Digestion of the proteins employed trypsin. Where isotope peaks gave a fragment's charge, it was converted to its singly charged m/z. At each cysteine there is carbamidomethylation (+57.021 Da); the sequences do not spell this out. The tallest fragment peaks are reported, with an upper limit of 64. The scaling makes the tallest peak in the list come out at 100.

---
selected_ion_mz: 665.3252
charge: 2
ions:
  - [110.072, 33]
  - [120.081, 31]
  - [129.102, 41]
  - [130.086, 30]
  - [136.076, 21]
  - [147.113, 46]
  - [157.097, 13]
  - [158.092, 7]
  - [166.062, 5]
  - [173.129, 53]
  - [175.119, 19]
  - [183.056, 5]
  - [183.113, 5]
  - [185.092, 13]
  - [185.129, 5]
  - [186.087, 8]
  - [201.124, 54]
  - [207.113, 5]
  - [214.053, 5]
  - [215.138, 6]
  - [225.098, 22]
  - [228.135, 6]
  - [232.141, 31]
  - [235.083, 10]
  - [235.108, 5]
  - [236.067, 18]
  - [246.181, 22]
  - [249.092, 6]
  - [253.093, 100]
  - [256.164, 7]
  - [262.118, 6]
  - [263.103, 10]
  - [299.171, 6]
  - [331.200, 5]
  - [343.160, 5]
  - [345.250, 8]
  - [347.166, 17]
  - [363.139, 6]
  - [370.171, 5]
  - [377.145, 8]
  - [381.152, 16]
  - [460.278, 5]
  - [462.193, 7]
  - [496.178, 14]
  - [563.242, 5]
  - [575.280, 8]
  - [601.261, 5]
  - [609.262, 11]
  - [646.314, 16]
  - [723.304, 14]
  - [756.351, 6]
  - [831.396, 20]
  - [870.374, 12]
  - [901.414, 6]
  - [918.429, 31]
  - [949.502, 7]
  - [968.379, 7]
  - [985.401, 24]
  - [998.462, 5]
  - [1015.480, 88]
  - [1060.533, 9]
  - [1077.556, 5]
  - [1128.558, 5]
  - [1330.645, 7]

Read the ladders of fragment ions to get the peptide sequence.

In neutral form, the 2+ precursor at m/z 665.3252 has a mass of 1328.636 Da.

y ladder from the C-terminus, baseline water + proton = 19.018:
y1 147.113: +128.095 = K
y2 246.181: +99.068 = V
y3 345.250: +99.069 = V
y4 460.278: +115.028 = D
y? 949.502: +489.224 = a gap, not read here
y? 1077.556: +128.054 = Q
MH+ exceeds the last y ion by 252.09, corresponding to a gap consistent with D + H

b ladder (N-terminus first), start = proton (1.007):
b2 253.093: +252.086 = a gap consistent with D + H
b3 381.152: +128.059 = Q
b4 496.178: +115.026 = D
b5 609.262: +113.084 = L/I
b6 723.304: +114.042 = N
b7 870.374: +147.070 = F
b8 985.401: +115.027 = D
Interval from the last b ion to the full peptide (MH+ less H2O): 326.23 = a gap, not read here

What the steps support is <gap 252.086>QDLNFDVVK; they leave the rest open. Each L may be isoleucine.

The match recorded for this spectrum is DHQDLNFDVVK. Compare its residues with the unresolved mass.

252.086 Da is DH, whose residues add up to 252.086.
Total: 1328.636 Da calculated, 1328.636 Da from the precursor.

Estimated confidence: 0.99
Interpreted peaks: 110.072 imm. H | 120.081 imm. F | 129.102 y1-H2O | 130.086 y1-NH3 | 147.113 y1 | 225.098 a2 | 228.135 internal LN | 235.083 b2-H2O | 235.108 internal FD-CO | 246.181 y2 | 253.093 b2 | 262.118 internal NF | 263.103 internal FD | 343.160 internal DLN | 345.250 y3 | 363.139 b3-H2O | 377.145 internal NFD | 381.152 b3 | 460.278 y4 | 496.178 b4 | 609.262 b5 | 723.304 b6 | 870.374 b7 | 949.502 y8 | 968.379 b8-NH3 | 985.401 b8 | 1060.533 y9-NH3 | 1077.556 y9